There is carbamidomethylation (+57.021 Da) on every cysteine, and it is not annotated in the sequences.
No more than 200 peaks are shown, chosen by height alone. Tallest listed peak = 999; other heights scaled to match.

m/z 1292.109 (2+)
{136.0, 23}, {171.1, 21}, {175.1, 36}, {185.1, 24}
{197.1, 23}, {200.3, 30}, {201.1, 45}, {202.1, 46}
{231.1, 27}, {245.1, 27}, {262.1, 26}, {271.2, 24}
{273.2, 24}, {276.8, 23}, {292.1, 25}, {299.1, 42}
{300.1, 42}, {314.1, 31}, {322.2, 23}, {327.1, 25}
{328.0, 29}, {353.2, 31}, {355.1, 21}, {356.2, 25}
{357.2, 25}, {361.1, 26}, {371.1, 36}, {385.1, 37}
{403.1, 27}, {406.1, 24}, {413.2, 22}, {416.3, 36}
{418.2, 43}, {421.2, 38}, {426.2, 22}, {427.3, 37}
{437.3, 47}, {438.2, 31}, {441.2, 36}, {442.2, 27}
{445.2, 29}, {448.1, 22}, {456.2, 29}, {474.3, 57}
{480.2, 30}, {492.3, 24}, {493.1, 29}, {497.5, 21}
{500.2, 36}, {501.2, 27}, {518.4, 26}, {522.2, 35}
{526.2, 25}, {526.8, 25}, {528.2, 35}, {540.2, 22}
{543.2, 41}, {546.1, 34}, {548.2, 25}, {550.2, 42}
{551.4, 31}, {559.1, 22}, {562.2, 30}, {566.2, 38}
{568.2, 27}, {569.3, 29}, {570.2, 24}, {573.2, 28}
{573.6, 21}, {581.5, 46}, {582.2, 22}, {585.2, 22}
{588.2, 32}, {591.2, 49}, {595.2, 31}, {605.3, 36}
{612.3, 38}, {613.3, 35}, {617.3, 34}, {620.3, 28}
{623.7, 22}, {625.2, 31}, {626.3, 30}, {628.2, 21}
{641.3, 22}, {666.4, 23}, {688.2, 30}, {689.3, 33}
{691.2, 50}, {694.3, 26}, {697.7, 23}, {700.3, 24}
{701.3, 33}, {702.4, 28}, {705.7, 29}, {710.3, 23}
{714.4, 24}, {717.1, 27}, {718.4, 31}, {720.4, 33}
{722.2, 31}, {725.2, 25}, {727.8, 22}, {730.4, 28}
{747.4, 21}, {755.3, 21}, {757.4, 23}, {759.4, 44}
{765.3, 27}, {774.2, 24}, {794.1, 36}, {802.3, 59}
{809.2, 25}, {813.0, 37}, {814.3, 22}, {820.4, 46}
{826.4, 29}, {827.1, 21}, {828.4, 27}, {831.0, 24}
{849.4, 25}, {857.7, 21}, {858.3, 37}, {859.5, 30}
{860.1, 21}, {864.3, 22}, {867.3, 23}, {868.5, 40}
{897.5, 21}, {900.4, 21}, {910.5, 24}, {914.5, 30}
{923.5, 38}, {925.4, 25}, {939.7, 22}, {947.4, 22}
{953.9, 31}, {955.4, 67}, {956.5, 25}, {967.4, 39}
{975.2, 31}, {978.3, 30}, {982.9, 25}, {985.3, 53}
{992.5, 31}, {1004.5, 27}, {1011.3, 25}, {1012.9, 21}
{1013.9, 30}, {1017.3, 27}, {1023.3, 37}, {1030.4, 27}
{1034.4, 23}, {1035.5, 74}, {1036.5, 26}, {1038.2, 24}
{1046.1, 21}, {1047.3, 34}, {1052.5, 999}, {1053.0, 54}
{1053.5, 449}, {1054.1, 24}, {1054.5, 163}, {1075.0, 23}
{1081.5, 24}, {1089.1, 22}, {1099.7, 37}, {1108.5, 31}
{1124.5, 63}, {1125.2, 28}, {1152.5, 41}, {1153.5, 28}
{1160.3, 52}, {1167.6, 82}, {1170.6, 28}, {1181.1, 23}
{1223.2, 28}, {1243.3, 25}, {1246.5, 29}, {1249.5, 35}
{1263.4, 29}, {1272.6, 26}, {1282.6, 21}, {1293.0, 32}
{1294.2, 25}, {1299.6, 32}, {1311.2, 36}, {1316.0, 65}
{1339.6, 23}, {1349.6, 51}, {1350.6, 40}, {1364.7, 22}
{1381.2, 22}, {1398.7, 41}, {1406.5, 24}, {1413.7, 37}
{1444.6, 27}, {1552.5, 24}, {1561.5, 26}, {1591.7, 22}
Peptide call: TGYTGEDGFEIM[Oxidation]VDPPVGVELWR - strong
Formula: C116H171N27O38S
Bond coverage: 9 of 22
Source protein: Aminomethyltransferase (gcvT, Q113P0)
Protein positions: 203-225
Species: Trichodesmium erythraeum
Measured neutral mass: 2582.203 Da
Fragment assignments:
136.0 → imm(Y)
175.1 → y1+
361.1 → y2+
474.3 → y3+
480.2 → b5+
591.2 → b6-H2O+
759.4 → y6+
955.4 → y8+
956.5 → y8+ isotope
1052.5 → y9+
1167.6 → y10+
1413.7 → y12+

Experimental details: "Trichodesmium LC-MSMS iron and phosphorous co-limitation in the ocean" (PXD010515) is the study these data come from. The sample derives from Trichodesmium erythraeum IMS101. Sample details: strain: IMS101. The digesting enzyme was trypsin. What were the spectra measured on? Orbitrap Fusion. Fragment masses are of low resolution, good to about 0.5 m/z.